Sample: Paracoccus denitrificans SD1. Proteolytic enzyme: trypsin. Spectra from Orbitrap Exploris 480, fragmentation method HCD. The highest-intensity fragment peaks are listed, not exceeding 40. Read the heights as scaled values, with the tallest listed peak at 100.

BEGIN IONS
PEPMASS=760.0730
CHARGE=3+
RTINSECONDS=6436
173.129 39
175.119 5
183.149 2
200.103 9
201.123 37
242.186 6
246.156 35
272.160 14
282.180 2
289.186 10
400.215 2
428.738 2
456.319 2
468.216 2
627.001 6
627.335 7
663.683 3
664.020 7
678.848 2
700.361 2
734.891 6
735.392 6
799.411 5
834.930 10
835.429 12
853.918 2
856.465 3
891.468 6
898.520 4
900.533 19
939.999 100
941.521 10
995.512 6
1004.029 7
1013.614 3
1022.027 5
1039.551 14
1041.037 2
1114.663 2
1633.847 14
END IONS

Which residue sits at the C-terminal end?
Arginine, R.

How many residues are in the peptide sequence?
Peptide length = 21 residues.

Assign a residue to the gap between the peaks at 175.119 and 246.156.
Delta = 71.037; match: alanine (A) (residue mass 71.037).

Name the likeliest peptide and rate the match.
- SLAQPLAELLEAADRPLEDAR, 99%

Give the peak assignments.
y17++ 940.00; a2 173.13; b2 201.12; y2 246.16; b3 272.16; y19++ 1039.55; y15++ iso1 835.43; y15++ 834.93; AQ internal 200.10; y18++ 1004.03; y18-NH3++ 995.51; y16++ 891.47; y13++ iso1 735.39; y13++ 734.89; y14++ 799.41; y1 175.12; y7 856.47; y6 700.36; y7++ 428.74; b4 400.22; PLA internal 282.18

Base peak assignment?
m/z 939.999 is assigned as y17++, that is, the last 17 residues (PLAELLEAADRPLEDAR), charge 2+.

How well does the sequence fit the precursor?
From the calculated m/z, 760.0728, an error of +0.3 ppm follows.

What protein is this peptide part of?
Rieske (2Fe-2S) domain protein (Pden_3465, A1B7P2), residues 2 to 22.